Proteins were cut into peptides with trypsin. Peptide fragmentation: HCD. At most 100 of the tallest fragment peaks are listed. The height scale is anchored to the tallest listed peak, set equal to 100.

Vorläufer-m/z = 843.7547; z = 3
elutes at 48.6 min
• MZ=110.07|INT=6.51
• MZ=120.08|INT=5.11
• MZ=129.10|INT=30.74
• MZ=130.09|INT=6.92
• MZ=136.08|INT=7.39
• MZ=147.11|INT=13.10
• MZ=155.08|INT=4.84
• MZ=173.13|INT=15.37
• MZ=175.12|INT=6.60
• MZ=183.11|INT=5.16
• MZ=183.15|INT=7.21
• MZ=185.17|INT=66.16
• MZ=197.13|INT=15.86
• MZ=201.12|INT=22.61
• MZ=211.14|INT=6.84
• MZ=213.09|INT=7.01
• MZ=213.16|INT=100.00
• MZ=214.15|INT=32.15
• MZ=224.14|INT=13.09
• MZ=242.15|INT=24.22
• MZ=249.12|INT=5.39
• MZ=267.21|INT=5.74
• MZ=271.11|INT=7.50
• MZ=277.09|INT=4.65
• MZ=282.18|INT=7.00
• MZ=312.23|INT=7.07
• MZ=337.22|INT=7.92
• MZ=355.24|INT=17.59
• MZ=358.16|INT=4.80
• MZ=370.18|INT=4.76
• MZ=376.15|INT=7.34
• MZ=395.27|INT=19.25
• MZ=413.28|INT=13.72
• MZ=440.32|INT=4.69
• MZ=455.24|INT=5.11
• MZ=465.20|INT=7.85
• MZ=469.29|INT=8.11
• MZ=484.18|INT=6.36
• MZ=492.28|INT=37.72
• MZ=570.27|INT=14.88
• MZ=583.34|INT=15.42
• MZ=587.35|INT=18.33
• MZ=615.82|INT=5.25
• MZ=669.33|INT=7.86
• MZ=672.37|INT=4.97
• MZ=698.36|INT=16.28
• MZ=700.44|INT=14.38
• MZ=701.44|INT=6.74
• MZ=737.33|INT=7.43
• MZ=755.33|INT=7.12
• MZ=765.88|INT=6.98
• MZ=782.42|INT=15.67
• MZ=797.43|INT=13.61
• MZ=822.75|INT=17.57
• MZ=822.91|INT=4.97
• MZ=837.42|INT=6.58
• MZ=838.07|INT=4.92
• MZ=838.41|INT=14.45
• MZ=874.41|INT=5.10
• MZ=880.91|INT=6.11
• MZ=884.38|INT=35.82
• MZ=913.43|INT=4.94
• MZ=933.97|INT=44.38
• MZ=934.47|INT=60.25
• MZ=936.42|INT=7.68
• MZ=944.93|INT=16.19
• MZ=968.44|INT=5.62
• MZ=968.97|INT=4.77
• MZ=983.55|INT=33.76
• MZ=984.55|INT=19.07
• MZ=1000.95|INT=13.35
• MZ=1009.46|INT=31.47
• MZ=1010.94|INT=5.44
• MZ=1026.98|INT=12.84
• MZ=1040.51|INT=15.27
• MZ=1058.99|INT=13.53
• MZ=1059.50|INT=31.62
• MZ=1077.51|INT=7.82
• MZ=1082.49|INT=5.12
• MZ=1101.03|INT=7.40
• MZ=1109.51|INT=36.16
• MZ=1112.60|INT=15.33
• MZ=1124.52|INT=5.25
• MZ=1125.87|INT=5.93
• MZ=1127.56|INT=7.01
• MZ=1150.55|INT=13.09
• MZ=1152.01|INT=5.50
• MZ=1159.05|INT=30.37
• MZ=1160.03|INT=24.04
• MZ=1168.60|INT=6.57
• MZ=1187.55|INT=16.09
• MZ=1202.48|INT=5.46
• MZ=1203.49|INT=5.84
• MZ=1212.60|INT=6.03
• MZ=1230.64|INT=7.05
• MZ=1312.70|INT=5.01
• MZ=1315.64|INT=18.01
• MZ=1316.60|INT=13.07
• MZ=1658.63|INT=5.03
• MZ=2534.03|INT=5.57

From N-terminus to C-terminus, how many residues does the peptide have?
It has 22 residues.

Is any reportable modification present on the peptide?
Yes, it bears oxidation on M12.

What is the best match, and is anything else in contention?
* VLVTVEEDDTIM[Oxidation]EELVDNHGKK, probability 99%

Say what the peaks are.
147.11: y1, 469.29: y4, 583.34: y5, 698.36: y6, 797.43: y7, 1168.60: y10, 1315.64: y11, 822.91: y14²⁺, 944.93: y16²⁺, 1009.46: y17²⁺, 1058.99: y18²⁺, 1109.51: y19²⁺, 1159.05: y20²⁺, 213.16: b2, 312.23: b3, 413.28: b4, 129.10: y1-H2O, 130.09: y1-NH3, 936.42: y16-NH3²⁺, 1000.95: y17-NH3²⁺, 1150.55: y20-NH3²⁺, 395.27: b4-H2O, 185.17: a2, 838.07: parent-NH3³⁺, 110.07: imm H, 838.41: parent-NH3³⁺ iso1, 1059.50: y18²⁺ iso1

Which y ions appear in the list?
y1, y4, y5, y6, y7, y10, y11, y14, y16, y17, y18, y19 and y20.